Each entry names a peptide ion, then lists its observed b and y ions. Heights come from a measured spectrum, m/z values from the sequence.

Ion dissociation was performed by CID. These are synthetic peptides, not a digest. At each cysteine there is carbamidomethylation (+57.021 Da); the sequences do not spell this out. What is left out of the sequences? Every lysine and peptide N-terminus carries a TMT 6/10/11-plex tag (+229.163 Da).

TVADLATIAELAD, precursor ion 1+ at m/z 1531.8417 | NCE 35
1214.683 Th / 100 = b10
1327.767 Th / 79 = b11
1398.804 Th / 71 = b12
616.350 Th / 60 = b4
1014.603 Th / 46 = b8
800.472 Th / 40 = b6
901.519 Th / 38 = b7
1085.640 Th / 38 = b9
729.434 Th / 28 = b5
501.323 Th / 6 = b3
1031.526 Th / 1 = y10

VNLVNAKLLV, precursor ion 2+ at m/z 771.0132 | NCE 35
712.474 Th / 100 = b9(2+)
655.434 Th / 62 = b4
599.390 Th / 41 = b7(2+)
886.592 Th / 17 = y6
1212.788 Th / 16 = y9
556.366 Th / 13 = b3
985.661 Th / 12 = y7
443.282 Th / 10 = b2
329.239 Th / 7 = b1
701.512 Th / 6 = y4
840.514 Th / 5 = b6
1098.745 Th / 4 = y8
443.800 Th / 2 = y6(2+)

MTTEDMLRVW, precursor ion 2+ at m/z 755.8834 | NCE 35
807.376 Th / 100 = b5
704.391 Th / 96 = y5
604.304 Th / 85 = b8(2+)
653.838 Th / 22 = b9(2+)
1150.556 Th / 20 = y9
938.416 Th / 18 = b6
692.349 Th / 14 = b4
819.418 Th / 13 = y6
361.211 Th / 11 = b1
1051.500 Th / 10 = b7
1049.508 Th / 8 = y8
462.258 Th / 5 = b2
573.351 Th / 5 = y4
460.267 Th / 4 = y3
563.306 Th / 4 = b3
948.461 Th / 4 = y7
304.166 Th / 2 = y2